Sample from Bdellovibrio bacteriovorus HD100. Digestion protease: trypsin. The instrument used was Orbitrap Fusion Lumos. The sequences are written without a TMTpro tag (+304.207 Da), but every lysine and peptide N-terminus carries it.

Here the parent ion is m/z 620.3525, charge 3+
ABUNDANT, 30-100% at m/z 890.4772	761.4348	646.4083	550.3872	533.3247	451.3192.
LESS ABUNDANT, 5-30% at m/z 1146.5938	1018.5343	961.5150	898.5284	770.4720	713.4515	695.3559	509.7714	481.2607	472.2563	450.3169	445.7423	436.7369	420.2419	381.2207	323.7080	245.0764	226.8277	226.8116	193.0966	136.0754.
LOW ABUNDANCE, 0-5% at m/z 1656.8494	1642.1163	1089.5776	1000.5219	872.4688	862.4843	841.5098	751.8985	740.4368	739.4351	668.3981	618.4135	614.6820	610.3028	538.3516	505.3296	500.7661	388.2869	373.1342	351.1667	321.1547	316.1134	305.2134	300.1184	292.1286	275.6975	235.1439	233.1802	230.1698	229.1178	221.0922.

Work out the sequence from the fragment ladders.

From precursor m/z 620.3525 and charge 3+, the neutral mass comes to 1858.036 Da.

Take water plus a proton (19.018) as the start and read the y series from the C-terminus:
y1 451.3192: +432.3014 = K(+304.21)
y2 550.3872: +99.0680 = V
y3 713.4515: +163.0643 = Y
y4 770.4720: +57.0205 = G
y5 841.5098: +71.0378 = A
y6 898.5284: +57.0186 = G
What remains between the final y ion and the whole peptide (MH+)? 960.51 = unidentified residues

b series from the N-terminal end, starting value H+ (1.007):
b1 420.2419: +419.2346 = D with the terminal +304.21
b2 533.3247: +113.0828 = L/I
b3 646.4083: +113.0836 = L/I
b4 761.4348: +115.0265 = D
b5 890.4772: +129.0424 = E
b6 961.5150: +71.0378 = A
b7 1018.5343: +57.0193 = G
b8 1089.5776: +71.0433 = A
b9 1146.5938: +57.0162 = G
Interval from the last b ion to the full peptide (MH+ less H2O): 694.44 = unidentified residues

The peptide matched here is DLLDEAGAGYVK; its mass is calculated as 1858.033 Da. Note that the steps do not separate L from I.

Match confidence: very strong
What each peak is: y1 = 451.32, y2 = 550.39, b4 = 761.43, b3 = 646.41, b2 = 533.32, b5 = 890.48, y4 = 770.47, imm Y = 136.08, internal-DE = 245.08, b7 = 1018.53, y3 = 713.45, b1 = 420.24, b9 = 1146.59, b6 = 961.52, internal-GY-CO = 193.10, y6 = 898.53, tag ion = 305.21, b7-H2O = 1000.52, b8 = 1089.58, a3 = 618.41, internal-LD = 229.12, a5 = 862.48, internal-DEA = 316.11, internal-DEAG = 373.13, internal-GY = 221.09, a2 = 505.33, internal-AGY = 292.13, y2^2 = 275.70, y5 = 841.51, b5-H2O = 872.47